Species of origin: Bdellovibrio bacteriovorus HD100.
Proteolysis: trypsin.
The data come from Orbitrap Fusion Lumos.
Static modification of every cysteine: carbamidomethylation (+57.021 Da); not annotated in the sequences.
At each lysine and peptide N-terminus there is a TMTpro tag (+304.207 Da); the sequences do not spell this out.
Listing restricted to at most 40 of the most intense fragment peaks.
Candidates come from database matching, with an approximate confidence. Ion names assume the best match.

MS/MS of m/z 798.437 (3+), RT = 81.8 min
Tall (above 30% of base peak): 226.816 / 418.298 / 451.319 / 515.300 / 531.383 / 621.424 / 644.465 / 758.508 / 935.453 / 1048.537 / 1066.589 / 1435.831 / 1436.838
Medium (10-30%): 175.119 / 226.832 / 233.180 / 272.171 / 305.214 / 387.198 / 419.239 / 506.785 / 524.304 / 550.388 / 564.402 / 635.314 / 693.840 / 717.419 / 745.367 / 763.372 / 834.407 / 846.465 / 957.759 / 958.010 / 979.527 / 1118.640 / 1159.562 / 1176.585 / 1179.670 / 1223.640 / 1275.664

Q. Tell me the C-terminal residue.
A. Arginine (R)

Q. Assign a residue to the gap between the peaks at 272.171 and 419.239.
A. It works out to 147.068, which fits phenylalanine (F) (residue mass 147.068).

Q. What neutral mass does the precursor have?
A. The calculation (m/z − 1.00728) × 3 returns 2392.289 Da.

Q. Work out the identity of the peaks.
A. y1 +R (175.119); y2 +P (272.171); y3 +F (419.239); y5 +ES (635.314); y6 +Q (763.372); y7 +A (834.407); y8 +T (935.453); y9 +L (1048.537); y11 +VQ (1275.664); b1 +I (418.298); b2 +L (531.383); b3 +I (644.465); b4 +N (758.508); b8 (1118.640); y6-H2O (745.367); y10-NH3 (1159.562); cleaved tag (305.214)

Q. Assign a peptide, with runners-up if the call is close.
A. ILINSDSAVQLTAQESFPR
Match confidence: confident, 99%
Lower-ranked matches: none close

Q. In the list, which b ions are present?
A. b1, b2, b3, b4 and b8.